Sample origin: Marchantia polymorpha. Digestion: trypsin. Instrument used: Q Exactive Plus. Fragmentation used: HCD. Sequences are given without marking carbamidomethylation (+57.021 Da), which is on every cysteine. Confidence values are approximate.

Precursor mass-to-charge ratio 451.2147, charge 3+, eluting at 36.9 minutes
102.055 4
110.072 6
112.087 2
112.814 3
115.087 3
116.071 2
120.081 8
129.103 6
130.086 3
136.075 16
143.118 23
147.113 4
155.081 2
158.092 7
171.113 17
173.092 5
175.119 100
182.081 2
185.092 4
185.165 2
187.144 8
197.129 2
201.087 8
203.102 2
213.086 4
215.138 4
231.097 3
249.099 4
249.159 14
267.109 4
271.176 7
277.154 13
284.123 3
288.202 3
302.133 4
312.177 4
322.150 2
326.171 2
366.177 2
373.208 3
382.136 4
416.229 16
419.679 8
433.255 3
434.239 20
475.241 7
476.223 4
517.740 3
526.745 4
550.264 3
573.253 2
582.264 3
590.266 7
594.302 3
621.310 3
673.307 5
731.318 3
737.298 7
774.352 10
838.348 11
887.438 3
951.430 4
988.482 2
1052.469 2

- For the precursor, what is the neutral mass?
  1350.622 Da, which is the difference m/z − 1.00728 multiplied by 3.

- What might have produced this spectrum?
  VAETLTM[+15.9949]DYHR [0.99]

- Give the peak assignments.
  y1 +R (175.119); y2 +H (312.177); y3 +Y (475.241); y4 +D (590.266); y5 +M[+15.9949] (737.298); y6 +T (838.348); y6²⁺ (419.679); y7 +L (951.430); y7²⁺ (476.223); y8²⁺ +T (526.745); b2 +VA (171.113); y1-NH3 (158.092); y5-CH4SO (673.307); y6-CH4SO (774.352); y7-CH4SO (887.438); y8-CH4SO (988.482); y8-H2O²⁺ (517.740); y9-H2O²⁺ (582.264); a2 (143.118); internal AE-CO (173.092); internal TL-CO (187.144); internal TL-H2O (197.129); internal AE (201.087); internal ET-CO (203.102); internal ET-H2O (213.086); internal TL (215.138); internal ET (231.097); internal AET-H2O (284.123); internal AET (302.133); Imm-E (102.055); Imm-H (110.072); Imm-R-NH3 (112.087); Imm-Y (136.075)

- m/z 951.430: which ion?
  The peak at m/z 951.430 belongs to y7, i.e. the last 7 residues (LTMDYHR), charge 1+.

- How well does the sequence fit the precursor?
  The theoretical value, m/z 451.2152, yields a relative error of -1.1 ppm.

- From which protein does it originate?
  UDP-glucuronate decarboxylase (Mp_5g19150, A0AAF6BJZ1), residues 268 to 278 (other genes whose proteins hold it: 1).